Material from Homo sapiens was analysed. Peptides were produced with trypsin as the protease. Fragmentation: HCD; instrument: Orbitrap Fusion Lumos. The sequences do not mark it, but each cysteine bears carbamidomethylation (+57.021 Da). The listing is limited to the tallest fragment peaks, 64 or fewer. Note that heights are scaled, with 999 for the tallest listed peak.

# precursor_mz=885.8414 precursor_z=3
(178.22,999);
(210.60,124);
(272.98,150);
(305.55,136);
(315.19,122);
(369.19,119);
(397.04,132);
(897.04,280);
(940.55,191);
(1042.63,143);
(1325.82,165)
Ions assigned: 1042.63 = y9; 1325.82 = y12; 897.04 = y17++; 940.55 = y18++
Peptide call: SLDSFLLSPEAAVGLLK[+114.0429]GTALVLAR - tentative
Observed mass: 2654.502 Da